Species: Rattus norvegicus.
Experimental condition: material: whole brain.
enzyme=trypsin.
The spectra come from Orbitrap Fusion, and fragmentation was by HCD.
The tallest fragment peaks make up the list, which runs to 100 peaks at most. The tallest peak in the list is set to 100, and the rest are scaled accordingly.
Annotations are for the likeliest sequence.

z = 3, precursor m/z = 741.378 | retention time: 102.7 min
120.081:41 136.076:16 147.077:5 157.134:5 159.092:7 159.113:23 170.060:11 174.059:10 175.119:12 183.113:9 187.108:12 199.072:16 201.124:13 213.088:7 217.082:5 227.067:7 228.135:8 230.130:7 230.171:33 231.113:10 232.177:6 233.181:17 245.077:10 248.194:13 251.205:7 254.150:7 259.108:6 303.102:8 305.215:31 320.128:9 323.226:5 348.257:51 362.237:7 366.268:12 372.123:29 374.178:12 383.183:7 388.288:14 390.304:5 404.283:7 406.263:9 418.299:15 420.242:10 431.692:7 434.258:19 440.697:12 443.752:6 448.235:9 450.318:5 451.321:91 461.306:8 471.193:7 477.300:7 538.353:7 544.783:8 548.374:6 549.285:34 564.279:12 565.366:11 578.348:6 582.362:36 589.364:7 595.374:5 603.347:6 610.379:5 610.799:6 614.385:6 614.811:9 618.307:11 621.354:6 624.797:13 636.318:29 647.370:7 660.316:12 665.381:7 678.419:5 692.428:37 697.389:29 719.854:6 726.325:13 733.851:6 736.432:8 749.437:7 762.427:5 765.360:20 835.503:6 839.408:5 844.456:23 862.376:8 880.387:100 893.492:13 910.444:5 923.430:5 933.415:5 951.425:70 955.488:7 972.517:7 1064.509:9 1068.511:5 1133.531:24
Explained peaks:
- imm. F, 120.081
- internal SV-CO, 159.113
- internal LS-H2O, 183.113
- internal SV, 187.108
- internal SE-H2O, 199.072
- internal LS, 201.124
- internal SE, 217.082
- internal ED-H2O, 227.067
- internal VQ, 228.135
- internal ED, 245.077
- intact tag, 305.215
- a1, 406.263
- b1, 434.258
- y1, 451.321
- b2, 549.285
- y2, 582.362
- b3-H2O, 618.307
- b3, 636.318
- y3, 697.389
- b4, 765.360
- y4, 844.456
- b5-H2O, 862.376
- b5, 880.387
- a6, 923.430
- b6-H2O, 933.415
- b6, 951.425
- y5-NH3, 955.488
- y5, 972.517
- b7, 1064.509
- b8-H2O, 1133.531
First choice: [TMTpro]-EDSEDALSVQFDMK[TMTpro]
Reliability: 99%
Molecular formula: C83[13C]14H154N18[15N]4O34S; Theoretical neutral mass: 2221.1070 Da; Protein: Synergin gamma (Synrg, Q9JKC9); Protein positions: 918-931; Organism: Rattus norvegicus; Neutral mass: 2221.112 Da